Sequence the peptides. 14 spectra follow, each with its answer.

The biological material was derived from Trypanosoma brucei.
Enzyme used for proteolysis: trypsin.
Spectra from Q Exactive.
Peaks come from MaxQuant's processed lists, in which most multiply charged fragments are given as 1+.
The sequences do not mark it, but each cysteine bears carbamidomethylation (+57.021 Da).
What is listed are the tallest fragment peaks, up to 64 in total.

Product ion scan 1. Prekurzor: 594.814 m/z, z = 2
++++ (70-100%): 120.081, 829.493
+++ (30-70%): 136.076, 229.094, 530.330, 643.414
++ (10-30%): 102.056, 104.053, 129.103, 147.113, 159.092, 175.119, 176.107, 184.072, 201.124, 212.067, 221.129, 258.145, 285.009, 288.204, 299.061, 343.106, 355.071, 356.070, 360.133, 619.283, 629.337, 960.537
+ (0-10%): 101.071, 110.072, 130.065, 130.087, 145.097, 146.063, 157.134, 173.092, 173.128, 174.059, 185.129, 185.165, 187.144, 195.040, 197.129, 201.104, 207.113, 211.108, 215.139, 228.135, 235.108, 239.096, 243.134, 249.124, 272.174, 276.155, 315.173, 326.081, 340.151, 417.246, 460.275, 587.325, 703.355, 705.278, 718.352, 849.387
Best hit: NNMWILELR (prob. 99%)
Backbone bonds with an ion: 7 of 8
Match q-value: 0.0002
Order not fixed by the main ion series: none
Labelled peaks: {"829.493": "y6", "643.414": "y5", "229.094": "b2", "530.330": "y4", "960.537": "y7", "175.119": "y1", "288.204": "y2", "159.092": "immonium W", "104.053": "immonium M", "360.133": "b3", "212.067": "b2-NH3", "102.056": "immonium E", "343.106": "b3-NH3", "417.246": "y3"}

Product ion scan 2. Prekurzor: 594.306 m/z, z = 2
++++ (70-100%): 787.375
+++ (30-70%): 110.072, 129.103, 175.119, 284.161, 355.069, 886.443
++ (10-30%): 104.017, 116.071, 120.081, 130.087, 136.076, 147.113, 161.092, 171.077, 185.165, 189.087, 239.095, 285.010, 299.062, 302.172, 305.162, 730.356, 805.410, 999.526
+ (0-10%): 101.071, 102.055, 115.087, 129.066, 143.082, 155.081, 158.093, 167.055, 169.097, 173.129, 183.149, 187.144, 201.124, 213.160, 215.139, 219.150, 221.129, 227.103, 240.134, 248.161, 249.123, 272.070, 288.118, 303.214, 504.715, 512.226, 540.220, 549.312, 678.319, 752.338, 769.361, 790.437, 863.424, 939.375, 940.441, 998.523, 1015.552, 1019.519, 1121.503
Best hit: APELVMEDKR (prob. 90%)
Backbone bonds with an ion: 4 of 9
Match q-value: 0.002
Order not fixed by the main ion series: A1-P2, E3-V5, M6-D8
Labelled peaks: {"175.119": "y1", "303.214": "y2", "158.093": "y1-NH3", "102.055": "immonium E", "1019.519": "y8", "169.097": "b2", "678.319": "y5"}

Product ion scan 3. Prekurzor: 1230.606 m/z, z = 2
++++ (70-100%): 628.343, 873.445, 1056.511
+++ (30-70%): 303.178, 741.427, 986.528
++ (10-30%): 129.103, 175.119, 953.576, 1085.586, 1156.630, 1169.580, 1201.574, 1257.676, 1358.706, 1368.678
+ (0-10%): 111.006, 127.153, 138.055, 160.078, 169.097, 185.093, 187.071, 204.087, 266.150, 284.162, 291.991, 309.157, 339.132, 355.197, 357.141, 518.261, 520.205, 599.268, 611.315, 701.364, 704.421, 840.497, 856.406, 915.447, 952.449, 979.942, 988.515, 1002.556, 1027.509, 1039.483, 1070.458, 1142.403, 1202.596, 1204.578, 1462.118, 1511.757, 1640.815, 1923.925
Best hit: DASTYPSVASLAQLPEEQQQAAR (prob. 90%)
Backbone bonds with an ion: 6 of 22
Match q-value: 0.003
Order not fixed by the main ion series: D1-A2, S3-L11, A12-Q13, P15-E17, Q18-A22
Labelled peaks: {"1056.511": "y9", "175.119": "y1", "1368.678": "y12", "1169.580": "y10", "357.141": "b4-H2O", "520.205": "b5-H2O", "355.197": "internal-PSVA", "1039.483": "y9-NH3", "187.071": "b2", "701.364": "y6"}

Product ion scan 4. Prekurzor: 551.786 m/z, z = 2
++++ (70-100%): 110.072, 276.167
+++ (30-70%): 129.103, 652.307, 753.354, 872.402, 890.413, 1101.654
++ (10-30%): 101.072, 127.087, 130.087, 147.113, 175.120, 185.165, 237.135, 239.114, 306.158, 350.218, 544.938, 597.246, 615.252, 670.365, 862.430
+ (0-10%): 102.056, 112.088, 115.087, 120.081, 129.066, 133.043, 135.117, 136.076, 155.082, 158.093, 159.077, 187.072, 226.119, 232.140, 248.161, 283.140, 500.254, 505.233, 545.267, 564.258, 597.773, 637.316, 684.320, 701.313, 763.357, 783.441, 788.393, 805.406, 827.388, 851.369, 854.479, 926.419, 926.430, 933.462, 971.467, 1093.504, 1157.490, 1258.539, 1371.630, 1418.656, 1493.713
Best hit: IVHTFNDTR (prob. 99%)
Backbone bonds with an ion: 6 of 8
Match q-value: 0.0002
Order not fixed by the main ion series: I1-V2, N6-D7
Labelled peaks: {"276.167": "y2", "110.072": "immonium H", "890.413": "y7", "753.354": "y6", "872.402": "y7-H2O", "652.307": "y5", "175.120": "y1", "350.218": "b3", "185.165": "a2", "239.114": "internal-HT", "237.135": "internal-VH", "120.081": "immonium F", "158.093": "y1-NH3", "971.467": "y8-H2O", "112.088": "immonium R-NH3", "505.233": "y4"}

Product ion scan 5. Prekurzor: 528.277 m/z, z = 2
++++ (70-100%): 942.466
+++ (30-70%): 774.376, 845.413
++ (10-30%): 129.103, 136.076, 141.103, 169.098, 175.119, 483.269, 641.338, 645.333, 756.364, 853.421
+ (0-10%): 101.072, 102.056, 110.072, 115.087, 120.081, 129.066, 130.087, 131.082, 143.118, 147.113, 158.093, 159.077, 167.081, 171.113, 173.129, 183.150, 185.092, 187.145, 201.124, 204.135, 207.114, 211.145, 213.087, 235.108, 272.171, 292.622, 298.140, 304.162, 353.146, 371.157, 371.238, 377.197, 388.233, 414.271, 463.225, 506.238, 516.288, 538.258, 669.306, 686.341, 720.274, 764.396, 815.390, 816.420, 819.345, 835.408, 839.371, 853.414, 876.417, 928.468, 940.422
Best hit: IPAEEQVNR (prob. 99%)
Backbone bonds with an ion: 7 of 8
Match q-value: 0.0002
Order not fixed by the main ion series: V7-N8
Labelled peaks: {"942.466": "y8", "845.413": "y7", "774.376": "y6", "756.364": "y6-H2O", "169.098": "internal-PA", "645.333": "y5", "175.119": "y1", "141.103": "internal-PA-CO", "516.288": "y4", "183.150": "a2", "211.145": "b2", "101.072": "immonium Q", "298.140": "internal-PAE", "102.056": "immonium E", "388.233": "y3", "158.093": "y1-NH3", "463.225": "y8-NH3++"}

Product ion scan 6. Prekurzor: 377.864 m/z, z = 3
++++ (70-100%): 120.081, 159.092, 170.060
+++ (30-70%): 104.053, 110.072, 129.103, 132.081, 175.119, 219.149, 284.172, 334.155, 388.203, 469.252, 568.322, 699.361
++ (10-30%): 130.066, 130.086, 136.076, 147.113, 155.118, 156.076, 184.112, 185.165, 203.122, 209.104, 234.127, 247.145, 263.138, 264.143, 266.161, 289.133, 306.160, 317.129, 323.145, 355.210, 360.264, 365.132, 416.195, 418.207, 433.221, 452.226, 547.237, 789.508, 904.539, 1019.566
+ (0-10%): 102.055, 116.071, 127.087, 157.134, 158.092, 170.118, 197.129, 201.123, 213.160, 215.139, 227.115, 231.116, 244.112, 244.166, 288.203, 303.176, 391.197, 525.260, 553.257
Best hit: WFVMVNAHK (prob. 99%)
Backbone bonds with an ion: 7 of 8
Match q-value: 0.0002
Order not fixed by the main ion series: W1-F2
Labelled peaks: {"120.081": "immonium F", "159.092": "immonium W", "469.252": "y4", "699.361": "y6", "110.072": "immonium H", "219.149": "internal-FV-CO", "568.322": "y5", "104.053": "immonium M", "334.155": "b2", "284.172": "y2", "129.103": "y1-H2O", "416.195": "internal-MVNA", "433.221": "b3", "266.161": "y2-H2O", "130.086": "y1-NH3", "147.113": "y1", "203.122": "internal-VM-CO", "355.210": "y3", "209.104": "internal-AH", "452.226": "y4-NH3", "247.145": "internal-FV", "306.160": "a2", "323.145": "internal-NAH", "231.116": "internal-VM"}

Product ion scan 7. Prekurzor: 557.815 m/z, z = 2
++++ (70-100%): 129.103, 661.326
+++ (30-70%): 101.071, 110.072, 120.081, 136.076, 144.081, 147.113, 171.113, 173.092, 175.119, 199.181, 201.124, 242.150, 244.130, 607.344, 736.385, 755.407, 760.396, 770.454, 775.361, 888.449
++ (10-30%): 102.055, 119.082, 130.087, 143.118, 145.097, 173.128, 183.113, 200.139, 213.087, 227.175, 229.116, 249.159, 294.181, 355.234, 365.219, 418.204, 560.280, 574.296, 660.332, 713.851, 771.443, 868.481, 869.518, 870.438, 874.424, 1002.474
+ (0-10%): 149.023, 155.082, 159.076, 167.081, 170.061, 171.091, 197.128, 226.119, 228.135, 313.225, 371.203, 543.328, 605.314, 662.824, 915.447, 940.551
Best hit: LLQVSGVENR (prob. 99%)
Backbone bonds with an ion: 6 of 9
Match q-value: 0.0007
Order not fixed by the main ion series: G6-V7, E8-N9
Labelled peaks: {"661.326": "y6", "888.449": "y8", "175.119": "y1", "101.071": "immonium Q", "199.181": "a2", "760.396": "y7", "244.130": "internal-VSG", "870.438": "y8-H2O", "574.296": "y5", "102.055": "immonium E", "227.175": "b2", "355.234": "b3", "418.204": "y3", "226.119": "internal-VSG-H2O"}

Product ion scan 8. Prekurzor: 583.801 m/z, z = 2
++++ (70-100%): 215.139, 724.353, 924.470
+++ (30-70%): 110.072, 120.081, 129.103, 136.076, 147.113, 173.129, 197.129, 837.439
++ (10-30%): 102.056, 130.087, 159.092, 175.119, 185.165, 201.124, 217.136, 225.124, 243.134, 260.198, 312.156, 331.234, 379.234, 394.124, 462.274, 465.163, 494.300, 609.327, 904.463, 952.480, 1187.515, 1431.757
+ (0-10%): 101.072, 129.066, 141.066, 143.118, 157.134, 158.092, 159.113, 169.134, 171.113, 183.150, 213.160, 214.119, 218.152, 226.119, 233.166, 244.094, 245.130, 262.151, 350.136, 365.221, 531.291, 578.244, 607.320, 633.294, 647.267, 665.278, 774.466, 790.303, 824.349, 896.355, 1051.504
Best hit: ELSLDDYALK (prob. 99%)
Backbone bonds with an ion: 8 of 9
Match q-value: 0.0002
Order not fixed by the main ion series: E1-L2
Labelled peaks: {"724.353": "y6", "215.139": "a2", "924.470": "y8", "136.076": "immonium Y", "129.103": "y1-H2O", "173.129": "internal-LS-CO", "837.439": "y7", "147.113": "y1", "609.327": "y5", "130.087": "y1-NH3", "260.198": "y2", "465.163": "internal-DDYA", "494.300": "y4", "201.124": "internal-LS", "312.156": "b3-H2O", "225.124": "b2-H2O", "331.234": "y3", "102.056": "a1", "243.134": "b2", "394.124": "internal-DDY", "350.136": "internal-DYA"}

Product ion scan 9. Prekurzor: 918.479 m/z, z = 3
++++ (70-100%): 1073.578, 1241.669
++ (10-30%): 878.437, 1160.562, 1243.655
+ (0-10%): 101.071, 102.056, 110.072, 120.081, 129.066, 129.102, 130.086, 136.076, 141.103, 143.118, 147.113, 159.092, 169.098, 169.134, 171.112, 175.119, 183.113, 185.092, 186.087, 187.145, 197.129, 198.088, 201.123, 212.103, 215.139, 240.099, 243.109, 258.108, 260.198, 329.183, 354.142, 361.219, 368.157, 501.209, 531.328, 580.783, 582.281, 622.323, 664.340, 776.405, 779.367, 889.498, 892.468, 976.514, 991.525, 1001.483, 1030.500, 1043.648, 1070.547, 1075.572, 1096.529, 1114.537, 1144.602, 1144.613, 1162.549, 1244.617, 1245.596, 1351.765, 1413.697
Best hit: GTGLWSAQEALEIGVPAPSLNMAVVSR (prob. 99%)
Backbone bonds with an ion: 13 of 26
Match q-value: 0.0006
Order not fixed by the main ion series: G1-L4, W5-A10, E12-G14, N21-M22, A23-V24, V25-S26
Labelled peaks: {"1241.669": "y12", "1073.578": "y10", "102.056": "immonium E", "169.098": "internal-PA", "141.103": "internal-PA-CO", "976.514": "y9", "776.405": "y7", "175.119": "y1", "1001.483": "b10", "101.071": "immonium Q", "240.099": "internal-QE-H2O", "198.088": "b3-H2O", "1096.529": "b11-H2O", "258.108": "internal-QE", "159.092": "immonium W", "1413.697": "b14", "169.134": "internal-VP-CO", "197.129": "internal-VP", "1114.537": "b11", "1144.613": "y11", "889.498": "y8", "361.219": "y3", "201.123": "internal-SL", "185.092": "internal-PS", "183.113": "internal-SL-H2O", "143.118": "internal-GL-CO", "531.328": "y5", "329.183": "b4", "171.112": "internal-GL"}

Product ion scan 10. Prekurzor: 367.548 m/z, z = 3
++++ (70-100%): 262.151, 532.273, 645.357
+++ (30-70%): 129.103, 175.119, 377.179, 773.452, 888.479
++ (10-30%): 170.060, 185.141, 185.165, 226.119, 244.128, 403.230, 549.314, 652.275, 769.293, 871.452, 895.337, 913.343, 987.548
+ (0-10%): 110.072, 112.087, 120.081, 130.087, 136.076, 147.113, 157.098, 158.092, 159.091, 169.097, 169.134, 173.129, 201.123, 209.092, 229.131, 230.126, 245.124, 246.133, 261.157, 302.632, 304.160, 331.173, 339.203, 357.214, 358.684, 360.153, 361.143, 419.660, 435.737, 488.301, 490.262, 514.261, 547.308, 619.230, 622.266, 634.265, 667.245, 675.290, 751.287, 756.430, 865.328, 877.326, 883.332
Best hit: LVDKIEVER (prob. 99%)
Backbone bonds with an ion: 8 of 8
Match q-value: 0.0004
Order not fixed by the main ion series: none
Labelled peaks: {"645.357": "y5", "532.273": "y4", "773.452": "y6", "175.119": "y1", "888.479": "y7", "185.165": "a2", "403.230": "y3", "987.548": "y8", "871.452": "y7-NH3", "756.430": "y6-NH3", "112.087": "immonium R-NH3", "514.261": "y4-H2O", "158.092": "y1-NH3", "304.160": "y2", "357.214": "internal-DKI", "435.737": "y7-H2O++"}

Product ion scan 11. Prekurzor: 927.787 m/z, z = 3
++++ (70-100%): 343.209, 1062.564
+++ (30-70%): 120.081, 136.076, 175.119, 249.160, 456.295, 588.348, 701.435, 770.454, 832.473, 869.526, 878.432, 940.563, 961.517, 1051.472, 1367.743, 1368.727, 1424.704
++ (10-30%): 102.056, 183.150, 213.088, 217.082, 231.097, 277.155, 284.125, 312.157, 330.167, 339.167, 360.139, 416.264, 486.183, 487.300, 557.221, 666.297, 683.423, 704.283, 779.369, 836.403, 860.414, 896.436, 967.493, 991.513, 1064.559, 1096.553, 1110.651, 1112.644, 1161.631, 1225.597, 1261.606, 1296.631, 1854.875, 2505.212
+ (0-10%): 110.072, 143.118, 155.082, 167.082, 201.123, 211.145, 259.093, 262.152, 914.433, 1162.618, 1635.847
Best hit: YLSSEGREEPLTEEVTEMITAQIR (prob. 99%)
Backbone bonds with an ion: 12 of 23
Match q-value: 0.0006
Order not fixed by the main ion series: Y1-L2, S3-E9, P10-L11, T12-E14, Q22-I23
Labelled peaks: {"1062.564": "y9", "588.348": "y5", "832.473": "y7", "701.435": "y6", "1051.472": "b9", "175.119": "y1", "136.076": "immonium Y", "961.517": "y8", "249.160": "a2", "487.300": "y4", "330.167": "internal-EVT", "1261.606": "b11", "683.423": "y6-H2O", "277.155": "b2", "416.264": "y3", "860.414": "b15++", "2505.212": "y22", "312.157": "internal-EVT-H2O", "360.139": "internal-TEE", "102.056": "immonium E", "1161.631": "y10"}

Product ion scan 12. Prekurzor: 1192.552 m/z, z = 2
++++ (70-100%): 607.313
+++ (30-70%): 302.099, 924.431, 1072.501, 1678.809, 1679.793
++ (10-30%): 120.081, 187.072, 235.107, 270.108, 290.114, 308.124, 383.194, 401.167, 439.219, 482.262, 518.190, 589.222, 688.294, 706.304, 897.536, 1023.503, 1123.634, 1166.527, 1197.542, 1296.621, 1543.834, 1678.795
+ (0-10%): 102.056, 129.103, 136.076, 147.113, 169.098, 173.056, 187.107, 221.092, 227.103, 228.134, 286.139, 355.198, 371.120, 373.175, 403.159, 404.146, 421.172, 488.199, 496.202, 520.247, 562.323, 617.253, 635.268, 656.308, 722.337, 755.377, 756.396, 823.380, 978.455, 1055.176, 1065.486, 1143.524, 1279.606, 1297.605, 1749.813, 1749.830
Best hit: DGEVTFAPGDIVCVTTDPAYEK (prob. 90%)
Backbone bonds with an ion: 10 of 21
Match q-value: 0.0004
Order not fixed by the main ion series: D1-G2, T5-C13, P18-A19, Y20-E21
Labelled peaks: {"607.313": "y5", "302.099": "b3", "924.431": "y8", "270.108": "internal-PGD", "482.262": "internal-PGDIV", "120.081": "immonium F", "383.194": "internal-PGDI", "439.219": "y3", "401.167": "b4", "1023.503": "y9", "722.337": "y6", "136.076": "immonium Y", "823.380": "y7", "147.113": "y1", "102.056": "immonium E", "173.056": "b2", "129.103": "y1-H2O", "286.139": "internal-GEV", "373.175": "a4"}

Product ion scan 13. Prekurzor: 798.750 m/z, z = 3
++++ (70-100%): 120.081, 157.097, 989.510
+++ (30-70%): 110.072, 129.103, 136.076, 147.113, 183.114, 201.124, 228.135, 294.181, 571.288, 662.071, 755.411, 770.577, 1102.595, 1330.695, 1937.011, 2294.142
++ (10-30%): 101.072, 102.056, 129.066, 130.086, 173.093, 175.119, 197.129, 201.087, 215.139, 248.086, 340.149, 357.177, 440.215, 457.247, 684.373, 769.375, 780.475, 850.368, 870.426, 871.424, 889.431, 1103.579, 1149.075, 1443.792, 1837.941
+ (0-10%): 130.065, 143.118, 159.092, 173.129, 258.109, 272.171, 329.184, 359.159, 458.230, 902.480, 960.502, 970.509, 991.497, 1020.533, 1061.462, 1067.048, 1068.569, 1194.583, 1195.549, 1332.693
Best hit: VGAETVAEGHIDLISFAINYFK (prob. 99%)
Backbone bonds with an ion: 16 of 21
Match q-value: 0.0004
Order not fixed by the main ion series: V1-G2, A7-H10, D12-L13
Labelled peaks: {"989.510": "y8", "157.097": "b2", "120.081": "immonium F", "129.103": "a2", "228.135": "b3", "571.288": "y4", "136.076": "immonium Y", "1937.011": "y17", "147.113": "y1", "1330.695": "y11", "1102.595": "y9", "201.124": "internal-TV", "755.411": "y6", "110.072": "immonium H", "294.181": "y2", "183.114": "internal-TV-H2O", "101.072": "internal-GA-CO", "201.087": "internal-AE", "129.066": "internal-GA", "1837.941": "y16", "440.215": "b5-H2O", "684.373": "y5", "130.086": "y1-NH3", "173.093": "internal-AE-CO", "102.056": "immonium E", "357.177": "b4", "1443.792": "y12", "457.247": "y3", "902.480": "y7", "960.502": "b19-H2O++", "258.109": "internal-GAE", "329.184": "a4", "458.230": "b5", "359.159": "internal-GAET", "173.129": "internal-TV-CO"}

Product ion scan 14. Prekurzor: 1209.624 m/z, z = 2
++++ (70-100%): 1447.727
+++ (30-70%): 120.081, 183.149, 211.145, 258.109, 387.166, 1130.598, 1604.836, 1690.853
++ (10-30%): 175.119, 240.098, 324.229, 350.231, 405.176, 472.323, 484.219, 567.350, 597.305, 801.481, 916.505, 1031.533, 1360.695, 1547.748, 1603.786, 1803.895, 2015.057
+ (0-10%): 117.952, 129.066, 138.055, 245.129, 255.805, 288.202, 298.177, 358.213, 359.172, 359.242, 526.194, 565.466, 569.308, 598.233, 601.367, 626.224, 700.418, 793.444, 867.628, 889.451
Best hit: EQFPLLSGVSTEVDDTVELALR (prob. 99%)
Backbone bonds with an ion: 14 of 21
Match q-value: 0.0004
Order not fixed by the main ion series: E1-Q2, P4-L6, S7-V9, T11-E12, T16-V17
Labelled peaks: {"1447.727": "y13", "1690.853": "y16", "258.109": "b2", "211.145": "internal-PL", "183.149": "internal-PL-CO", "387.166": "b3-H2O", "1130.598": "y10", "120.081": "immonium F", "597.305": "b5-H2O", "324.229": "internal-PLL", "240.098": "b2-H2O", "801.481": "y7", "916.505": "y8", "1031.533": "y9", "1360.695": "y12", "175.119": "y1", "484.219": "b4-H2O", "567.350": "internal-PLLSGV", "472.323": "y4", "405.176": "b3", "245.129": "internal-FP", "358.213": "internal-FPL", "288.202": "y2", "359.242": "y3", "601.367": "y5"}